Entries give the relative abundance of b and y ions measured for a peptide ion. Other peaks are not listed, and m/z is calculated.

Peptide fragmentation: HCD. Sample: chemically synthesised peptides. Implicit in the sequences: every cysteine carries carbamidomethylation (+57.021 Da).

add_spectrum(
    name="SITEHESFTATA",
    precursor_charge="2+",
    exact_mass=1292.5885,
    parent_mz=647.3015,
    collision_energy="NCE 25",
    x=np.array([191.1026, 201.1234, 262.1397, 363.1874, 466.2114, 516.7353, 552.2538, 568.2725, 602.7776, 697.3151, 784.3472, 931.4156, 1032.4633, 1093.4796, 1103.5004]),
    rel_int=np.array([100, 10, 10, 4, 3, 12, 26, 3, 44, 5, 9, 32, 46, 14, 98]),
    annotation=["y2", "b2", "y3", "y4", "b8 2+", "b9 2+", "b10 2+", "b5", "b11 2+", "b6", "b7", "b8", "b9", "y10", "b10"]
)

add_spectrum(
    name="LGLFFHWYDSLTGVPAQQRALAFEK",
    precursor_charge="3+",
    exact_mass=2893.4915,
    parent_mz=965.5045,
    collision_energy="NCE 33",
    x=np.array([147.1128, 171.1128, 276.1554, 284.1969, 423.2238, 494.2609, 581.3224, 629.8488, 633.8007, 715.3926, 858.4756, 901.4719, 1090.5604, 1179.5621, 1258.6902, 1266.5942, 1414.7802, 1537.7474]),
    rel_int=np.array([21, 10, 15, 14, 13, 13, 8, 51, 9, 22, 8, 15, 13, 15, 100, 9, 14, 9]),
    annotation=["y1", "b2", "y2", "b3", "y3", "y4", "y10 2+", "y11 2+", "b10 2+", "b6", "y16 2+", "b7", "y19 2+", "b9", "y11", "b10", "y13", "b13"]
)

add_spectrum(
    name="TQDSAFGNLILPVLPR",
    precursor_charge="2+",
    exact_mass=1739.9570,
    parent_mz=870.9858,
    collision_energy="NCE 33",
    x=np.array([175.1190, 230.1135, 272.1717, 345.1405, 385.2558, 503.2096, 581.3770, 694.4610, 807.5451, 920.6292, 1034.6721, 1091.6935, 1238.7620, 1309.7991, 1396.8311, 1511.8580]),
    rel_int=np.array([22, 34, 32, 24, 14, 12, 100, 45, 39, 19, 14, 55, 34, 12, 15, 15]),
    annotation=["y1", "b2", "y2", "b3", "y3", "b5", "y5", "y6", "y7", "y8", "y9", "y10", "y11", "y12", "y13", "y14"]
)